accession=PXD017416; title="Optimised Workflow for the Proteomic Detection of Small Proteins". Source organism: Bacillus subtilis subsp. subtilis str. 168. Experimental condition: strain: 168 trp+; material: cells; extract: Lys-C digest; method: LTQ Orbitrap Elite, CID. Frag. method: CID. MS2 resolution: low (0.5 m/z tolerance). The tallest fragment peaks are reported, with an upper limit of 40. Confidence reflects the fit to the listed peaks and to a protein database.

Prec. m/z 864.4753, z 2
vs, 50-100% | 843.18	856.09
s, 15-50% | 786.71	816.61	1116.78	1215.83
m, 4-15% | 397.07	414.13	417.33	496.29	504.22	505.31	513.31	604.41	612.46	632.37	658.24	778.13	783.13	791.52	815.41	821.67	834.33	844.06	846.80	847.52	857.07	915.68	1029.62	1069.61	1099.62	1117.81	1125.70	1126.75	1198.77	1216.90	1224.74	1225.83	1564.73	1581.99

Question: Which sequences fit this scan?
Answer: (carb)-IQEVVSNVGRVSGNVK
Match confidence: good
Next best: none close

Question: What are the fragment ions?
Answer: [(414.13, "b(3)"), (417.33, "y(4)"), (496.29, "b(4)-NH3"), (513.31, "b(4)"), (612.46, "b(5)"), (658.24, "y(13)^2"), (786.71, "y(15)^2"), (791.52, "b(15)^2"), (816.61, "y(8)"), (915.68, "y(9)"), (1029.62, "y(10)"), (1099.62, "y(11)-NH3"), (1116.78, "y(11)"), (1117.81, "y(11) M+1"), (1125.70, "b(10)"), (1126.75, "b(10) M+1"), (1198.77, "y(12)-NH3"), (1215.83, "y(12)"), (1216.90, "y(12) M+1"), (1224.74, "b(11)"), (1225.83, "b(11) M+1"), (1581.99, "b(15)")]

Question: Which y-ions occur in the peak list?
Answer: y4, y8, y9, y10, y11, y12, y13 and y15.

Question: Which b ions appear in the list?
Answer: b3, b4, b5, b10, b11 and b15.

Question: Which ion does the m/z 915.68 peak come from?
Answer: The m/z 915.68 peak is y(9), meaning the last 9 residues (VGRVSGNVK), charge 1+.